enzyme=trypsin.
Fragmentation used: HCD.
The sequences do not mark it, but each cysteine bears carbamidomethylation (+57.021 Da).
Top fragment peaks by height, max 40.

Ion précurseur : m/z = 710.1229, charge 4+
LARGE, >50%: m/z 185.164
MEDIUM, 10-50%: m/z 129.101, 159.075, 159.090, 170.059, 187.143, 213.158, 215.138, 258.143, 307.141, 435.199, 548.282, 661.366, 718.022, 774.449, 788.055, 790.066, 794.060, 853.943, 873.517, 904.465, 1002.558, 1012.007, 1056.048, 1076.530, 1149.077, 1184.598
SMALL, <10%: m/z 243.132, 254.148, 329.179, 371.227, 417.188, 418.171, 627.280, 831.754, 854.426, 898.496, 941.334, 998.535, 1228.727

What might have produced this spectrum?
VLTGVAGEDAECHAAKLLEVIILQCK
Match probability: 99%
Lower-ranked matches: -

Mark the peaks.
307.141 = y2+ +CK, 435.199 = y3+ +Q, 548.282 = y4+ +L, 661.366 = y5+ +I, 774.449 = y6+ +I, 873.517 = y7+ +V, 1002.558 = y8+ +E, 1228.727 = y10+ +LL, 898.496 = y15++, 998.535 = y17++ +AE, 1056.048 = y18++ +D, 1149.077 = y20++ +GE, 1184.598 = y21++ +A, 790.066 = y21+++, 213.158 = b2+ +VL, 371.227 = b4+ +TG, 129.101 = y1-H2O+, 417.188 = y3-H2O+, 418.171 = y3-NH3+, 185.164 = a2+, 159.075 = internal TG, 187.143 = internal LT-CO, 215.138 = internal LT, 243.132 = internal LE, 258.143 = internal TGV, 329.179 = internal TGVA